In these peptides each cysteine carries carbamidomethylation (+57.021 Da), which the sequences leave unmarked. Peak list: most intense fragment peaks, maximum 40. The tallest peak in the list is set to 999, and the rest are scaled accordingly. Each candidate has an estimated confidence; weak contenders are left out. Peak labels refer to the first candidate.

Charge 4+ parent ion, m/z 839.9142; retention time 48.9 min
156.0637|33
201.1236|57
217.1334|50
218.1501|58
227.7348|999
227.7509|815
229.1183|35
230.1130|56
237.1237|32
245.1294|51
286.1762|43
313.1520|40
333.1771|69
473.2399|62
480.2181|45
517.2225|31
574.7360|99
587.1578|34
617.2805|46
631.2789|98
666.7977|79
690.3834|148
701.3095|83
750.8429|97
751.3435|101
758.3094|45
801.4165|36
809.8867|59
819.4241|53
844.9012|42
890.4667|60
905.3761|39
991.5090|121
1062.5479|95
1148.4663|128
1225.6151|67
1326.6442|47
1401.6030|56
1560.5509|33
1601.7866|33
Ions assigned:
690.38 → y6
1148.47 → b9
991.51 → y9
751.34 → b13-H2O++ isotope
574.74 → b9++
631.28 → b10++
750.84 → b13-H2O++
1062.55 → y10
701.31 → b12-H2O++
666.80 → b11++
333.18 → y3
1225.62 → y11
473.24 → internal PFID
890.47 → y8
218.15 → y2
201.12 → a2
1401.60 → b12-H2O
230.11 → internal TQ
819.42 → y7
245.13 → internal PF
217.13 → internal PF-CO
758.31 → b6
480.22 → b4
286.18 → internal SVV
844.90 → b15++
905.38 → b7
801.42 → y7-H2O
229.12 → b2
517.22 → b8++
Call: VENHYDFQDIASVVALTQTYATAEPFIDAK
Chance of being right: 99%
Alternative assignments: none in contention
Formula: C152H226N36O50
Theoretical neutral mass: 3355.6249 Da
Error: +0.8 ppm
Share of listed intensity explained: 48%
Backbone bonds with an ion: 17 of 29
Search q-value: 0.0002
Neutral mass: 3355.628 Da
Residues the ladder does not order: V1-E2, N3-H4, Y5-D6, S12-A15, L16-T19, P25-I27, A29-K30

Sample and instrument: The protease used was trypsin. Fragmentation: HCD.